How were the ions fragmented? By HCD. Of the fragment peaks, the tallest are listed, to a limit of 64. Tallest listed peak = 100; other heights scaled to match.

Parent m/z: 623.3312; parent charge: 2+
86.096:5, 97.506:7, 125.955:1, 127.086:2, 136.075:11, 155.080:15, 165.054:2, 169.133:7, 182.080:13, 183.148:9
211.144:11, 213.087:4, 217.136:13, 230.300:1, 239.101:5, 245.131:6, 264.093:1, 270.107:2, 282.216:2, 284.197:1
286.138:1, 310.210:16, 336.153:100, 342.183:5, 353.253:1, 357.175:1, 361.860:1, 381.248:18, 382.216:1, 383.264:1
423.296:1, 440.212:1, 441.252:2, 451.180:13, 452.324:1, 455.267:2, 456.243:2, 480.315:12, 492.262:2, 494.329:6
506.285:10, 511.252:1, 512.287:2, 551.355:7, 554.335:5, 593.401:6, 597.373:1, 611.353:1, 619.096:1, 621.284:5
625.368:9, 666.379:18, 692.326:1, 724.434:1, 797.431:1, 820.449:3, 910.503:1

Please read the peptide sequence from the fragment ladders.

The precursor has m/z 623.3312 and charge 2+, which gives a neutral mass of 1244.648 Da.

y fragments, read from the C-terminus, starting with one water and one proton (19.018):
y1 182.080: +163.062 = Y
y2 239.101: +57.021 = G
y3 336.153: +97.052 = P
y4 451.180: +115.027 = D
y6 621.284: +170.104 = possibly A + V, or G + L/I
y7 692.326: +71.042 = A
Taking the last y ion from MH+ leaves 553.33 = a gap, left open

b series from the N-terminal end, starting value H+ (1.007):
b2 245.131: +244.124 = possibly F + P, or L/I + M
b3 342.183: +97.052 = P
b4 455.267: +113.084 = L/I
b5 554.335: +99.068 = V
b6 625.368: +71.033 = A
b7 724.434: +99.066 = V
b? 910.503: +186.069 = possibly W, or A + D, or E + G
(MH+ - H2O) less the final b ion: 317.14 = a gap, left open

b 724.434 plus y 451.180 differs from the neutral mass plus two protons by 71.05 = A

Together the steps give {244.124}PLVAVADPGY, with each open stretch written as its mass. I and L are not distinguished.

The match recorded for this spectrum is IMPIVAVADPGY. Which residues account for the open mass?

244.124 = IM (calculated 244.125)
Calculated mass 1244.647 Da; observed 1244.648 Da.

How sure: almost certain
Assignments: 86.096 [immonium L/I]; 127.086 [internal-PG-CO]; 136.075 [immonium Y]; 155.080 [internal-PG]; 182.080 [y1+]; 183.148 [internal-PI-CO]; 211.144 [internal-PI]; 213.087 [internal-DP]; 217.136 [a2+]; 239.101 [y2+]; 245.131 [b2+]; 270.107 [internal-DPG]; 284.197 [internal-IVA]; 286.138 [internal-VAD]; 310.210 [internal-PIV]; 336.153 [y3+]; 342.183 [b3+]; 357.175 [internal-AVAD]; 381.248 [internal-PIVA]; 383.264 [internal-IVAV]; 441.252 [internal-MPIV]; 451.180 [y4+]; 455.267 [b4+]; 480.315 [internal-PIVAV]; 551.355 [internal-PIVAVA]; 554.335 [b5+]; 597.373 [a6+]; 621.284 [y6+]; 625.368 [b6+]; 692.326 [y7+]; 724.434 [b7+]; 910.503 [b9+]